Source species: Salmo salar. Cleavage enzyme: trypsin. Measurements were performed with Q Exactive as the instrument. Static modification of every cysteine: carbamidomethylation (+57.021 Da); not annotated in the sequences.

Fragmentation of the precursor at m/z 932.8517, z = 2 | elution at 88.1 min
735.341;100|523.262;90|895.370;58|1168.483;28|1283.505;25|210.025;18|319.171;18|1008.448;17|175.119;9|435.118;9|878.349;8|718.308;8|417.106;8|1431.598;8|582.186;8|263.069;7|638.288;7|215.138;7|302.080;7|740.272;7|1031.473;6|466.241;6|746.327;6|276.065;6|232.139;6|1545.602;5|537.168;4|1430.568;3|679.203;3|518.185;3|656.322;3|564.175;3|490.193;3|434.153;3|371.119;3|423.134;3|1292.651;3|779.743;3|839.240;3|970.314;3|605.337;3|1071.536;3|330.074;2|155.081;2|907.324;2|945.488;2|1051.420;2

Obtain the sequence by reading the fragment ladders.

With a charge of 2+, the precursor at m/z 932.8517 amounts to 1863.689 Da as a neutral molecule.

y-ion ladder, read starting at the C-terminus, from H2O plus a proton (19.018):
y1 175.119: +156.101 = R
y2 232.139: +57.020 = G
y3 319.171: +87.032 = S
y4 466.241: +147.070 = F
y5 523.262: +57.021 = G
y6 638.288: +115.026 = D
y7 735.341: +97.053 = P
y8 895.370: +160.029 = C(+57.02)
y9 1008.448: +113.078 = L/I
y10 1168.483: +160.035 = C(+57.02)
y11 1283.505: +115.022 = D
y12 1430.568: +147.063 = F
y13 1545.602: +115.034 = D
Mass difference, last y ion to MH+: 319.09 = an unread stretch

The b series goes from the N-terminus, and its starting value is a proton (1.007):
b(n) 435.118: +434.111 = an unread stretch
b(n) 582.186: +147.068 = F
b(n) 970.314: +388.128 = an unread stretch

Reading, N- to C-terminus: [319.09 Da]DFDCLCPDGFSGR (unresolved stretches are given as masses). I and L are not distinguished.

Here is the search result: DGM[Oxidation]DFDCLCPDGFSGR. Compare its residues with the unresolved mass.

319.09: DGM[Oxidation], 319.084 by calculation
Its calculated mass is 1863.686 Da, and the precursor gives 1863.689.

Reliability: 0.99
What each peak is:
175.119  y(1)+
232.139  y(2)+
263.069  int. M[Oxidation]D
276.065  int. DC
302.080  b(3)-H2O+
319.171  y(3)+
371.119  b(4)-CH4SO+
417.106  b(4)-H2O+
423.134  int. FDC
434.153  int. CLC
435.118  b(4)+
466.241  y(4)+
518.185  b(5)-CH4SO+
523.262  y(5)+
564.175  b(5)-H2O+
582.186  b(5)+
638.288  y(6)+
679.203  b(6)-H2O+
718.308  y(7)-NH3+
735.341  y(7)+
839.240  b(7)-H2O+
878.349  y(8)-NH3+
895.370  y(8)+
970.314  b(8)+
1008.448  y(9)+
1168.483  y(10)+
1283.505  y(11)+
1430.568  y(12)+
1545.602  y(13)+